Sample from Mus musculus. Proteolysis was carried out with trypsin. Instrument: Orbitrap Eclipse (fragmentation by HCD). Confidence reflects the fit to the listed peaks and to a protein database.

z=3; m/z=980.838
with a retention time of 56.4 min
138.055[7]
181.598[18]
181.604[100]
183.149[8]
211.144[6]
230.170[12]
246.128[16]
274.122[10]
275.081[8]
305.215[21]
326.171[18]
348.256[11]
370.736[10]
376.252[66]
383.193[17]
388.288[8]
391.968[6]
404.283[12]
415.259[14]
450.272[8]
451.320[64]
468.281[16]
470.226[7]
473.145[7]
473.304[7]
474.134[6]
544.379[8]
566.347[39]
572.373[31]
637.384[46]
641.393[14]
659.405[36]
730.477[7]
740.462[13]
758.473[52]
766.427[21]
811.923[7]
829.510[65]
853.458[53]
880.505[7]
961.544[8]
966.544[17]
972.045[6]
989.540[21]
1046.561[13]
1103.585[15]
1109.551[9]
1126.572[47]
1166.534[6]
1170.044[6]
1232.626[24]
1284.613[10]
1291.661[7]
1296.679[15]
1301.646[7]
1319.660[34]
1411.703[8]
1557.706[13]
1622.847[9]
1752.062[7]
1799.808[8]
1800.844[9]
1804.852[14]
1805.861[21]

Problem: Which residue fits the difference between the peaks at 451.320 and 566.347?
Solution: Between the peaks lies a gap of 115.027, matching aspartate (D), for which the residue mass is 115.027.

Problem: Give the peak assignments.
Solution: 451.320 is y1; 566.347 is y2; 637.384 is y3; 766.427 is y4; 853.458 is y5; 966.544 is y6; 1126.572 is y7; 1296.679 is y9; 1411.703 is y10; 376.252 is b1; 473.304 is b2; 572.373 is b3; 659.405 is b4; 758.473 is b5; 829.510 is b6; 989.540 is b7; 1046.561 is b8; 1103.585 is b9; 1232.626 is b10; 1319.660 is b11; 1109.551 is y7-NH3; 641.393 is b4-H2O; 740.462 is b5-H2O; 1301.646 is b11-H2O; 348.256 is a1; 544.379 is a3; 730.477 is a5; 961.544 is a7; 1291.661 is a11; 183.149 is int. PL-CO; 211.144 is int. PL; 246.128 is int. IC[Carbamidomethyl]-CO; 274.122 is int. IC[Carbamidomethyl]; 275.081 is int. C[Carbamidomethyl]GG; 326.171 is int. PLD; 383.193 is int. PLDG; 305.215 is cleaved tag

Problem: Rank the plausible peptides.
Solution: [TMTpro]-APVSVAC[Carbamidomethyl]GGESPLDGIC[Carbamidomethyl]LSEADK[TMTpro]
Confidence: very high, 99%
Could also be: n/a

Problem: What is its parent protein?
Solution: Transforming acidic coiled-coil-containing protein 1 (Tacc1, Q6Y685), residues 550 to 572.